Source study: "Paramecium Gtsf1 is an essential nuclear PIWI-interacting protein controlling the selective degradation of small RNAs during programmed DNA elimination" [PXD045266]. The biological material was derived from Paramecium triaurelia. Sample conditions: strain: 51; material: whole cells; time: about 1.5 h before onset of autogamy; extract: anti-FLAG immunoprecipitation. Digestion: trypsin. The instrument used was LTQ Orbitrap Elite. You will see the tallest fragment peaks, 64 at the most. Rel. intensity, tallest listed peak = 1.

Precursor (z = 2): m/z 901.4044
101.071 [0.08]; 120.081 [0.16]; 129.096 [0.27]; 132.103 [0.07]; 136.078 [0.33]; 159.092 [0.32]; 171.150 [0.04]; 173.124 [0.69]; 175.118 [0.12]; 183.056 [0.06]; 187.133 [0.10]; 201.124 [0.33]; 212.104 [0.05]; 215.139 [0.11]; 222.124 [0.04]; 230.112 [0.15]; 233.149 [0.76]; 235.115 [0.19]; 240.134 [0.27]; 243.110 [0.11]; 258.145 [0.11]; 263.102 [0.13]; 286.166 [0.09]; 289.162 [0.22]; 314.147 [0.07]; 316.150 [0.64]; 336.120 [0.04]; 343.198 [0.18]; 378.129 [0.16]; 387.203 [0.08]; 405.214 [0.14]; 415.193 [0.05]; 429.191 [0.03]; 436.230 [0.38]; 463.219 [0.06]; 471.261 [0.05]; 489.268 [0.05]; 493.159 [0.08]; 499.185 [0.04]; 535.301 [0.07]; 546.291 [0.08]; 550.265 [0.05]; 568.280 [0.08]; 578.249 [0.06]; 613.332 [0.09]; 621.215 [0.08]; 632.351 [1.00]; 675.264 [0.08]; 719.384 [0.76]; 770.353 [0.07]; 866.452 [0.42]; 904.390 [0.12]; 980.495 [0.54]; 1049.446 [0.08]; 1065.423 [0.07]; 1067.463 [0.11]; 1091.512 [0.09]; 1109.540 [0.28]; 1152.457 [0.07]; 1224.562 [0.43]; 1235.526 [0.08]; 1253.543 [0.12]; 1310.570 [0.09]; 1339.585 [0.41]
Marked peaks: 175.118 is y1+ +R; 289.162 is y2+ +N; 436.230 is y3+ +F; 535.301 is y4+ +V; 632.351 is y5+ +P; 719.384 is y6+ +S; 866.452 is y7+ +F; 980.495 is y8+ +N; 1109.540 is y9+ +E; 1224.562 is y10+ +D; 1339.585 is y11+ +D; 201.124 is b2+ +SL; 316.150 is b3+ +D; 463.219 is b4+ +F; 578.249 is b5+ +D; 675.264 is b6-H2O+; 1065.423 is b9-H2O+; 1152.457 is b10-H2O+; 263.102 is internal-DF; 378.129 is internal-DFD; 493.159 is internal-DFDD; 120.081 is immonium F
Sequence: SLDFDDENFSPVFNR, probability 99%
PTMs: none | Molecular formula: C80H112N20O28 | Calculated mass: 1800.7955 Da | Precursor error: -0.7 ppm | Explained intensity: 53% | Bond coverage: 13 of 14 | Measured neutral mass: 1800.794 Da | Stretches of unproven order: S1-L2